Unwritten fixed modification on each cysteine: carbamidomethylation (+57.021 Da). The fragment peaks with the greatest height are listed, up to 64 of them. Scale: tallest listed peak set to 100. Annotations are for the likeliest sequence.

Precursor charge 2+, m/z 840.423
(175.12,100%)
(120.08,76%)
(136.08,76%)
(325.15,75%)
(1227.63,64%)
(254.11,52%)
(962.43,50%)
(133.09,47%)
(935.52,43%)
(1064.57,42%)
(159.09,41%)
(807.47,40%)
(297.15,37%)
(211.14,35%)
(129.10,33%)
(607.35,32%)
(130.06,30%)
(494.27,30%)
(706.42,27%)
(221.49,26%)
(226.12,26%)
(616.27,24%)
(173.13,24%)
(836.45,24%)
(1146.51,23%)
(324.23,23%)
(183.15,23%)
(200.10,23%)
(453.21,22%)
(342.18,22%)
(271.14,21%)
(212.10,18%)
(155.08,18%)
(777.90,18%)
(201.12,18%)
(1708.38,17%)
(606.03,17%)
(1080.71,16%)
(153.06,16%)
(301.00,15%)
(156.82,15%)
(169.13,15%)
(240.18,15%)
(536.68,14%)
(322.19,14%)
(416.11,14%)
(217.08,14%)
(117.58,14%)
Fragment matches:
y1 +R 175.12
y2 +F 322.19
y4 +TA 494.27
y5 +L 607.35
y6 +V 706.42
y7 +T 807.47
y8 +Q 935.52
y9 +E 1064.57
y10 +Y 1227.63
b3 +[Gln->pyro-Glu]-QAA 254.11
b4 +A 325.15
b5 +Q 453.21
b6 +Y 616.27
a2 155.08
a3 226.12
a4 297.15
internal-TV-CO 173.13
internal-AQ 200.10
internal-TV 201.12
internal-AAQ 271.14
internal-AAAQ 342.18
imm. F 120.08
imm. Y 136.08
Ranked matches: {"[Gln->pyro-Glu]-QAAAQYEQTVLTAFR": "99%"}
Mods: cyclisation to pyroglutamate on the N-terminus
Elemental formula: C75H114N20O24
Matched intensity: 61%
Protein: RND efflux system, outer membrane factor lipoprotein (ttgC, A0A0K2G6B8)

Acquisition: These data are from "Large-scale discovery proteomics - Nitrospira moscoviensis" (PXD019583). Origin (species): Nitrospira moscoviensis. Sample details: run type: fraction series; strain: M-1; genome: NZ_CP011801.1; material: cells; medium: NOB mineral salts medium with nitrite; setting: membrane bioreactor, steady state; extract: soluble protein fraction, high pH reversed-phase fractionated; fraction: high pH fraction 8. The protease here was trypsin. Instrument | Q Exactive.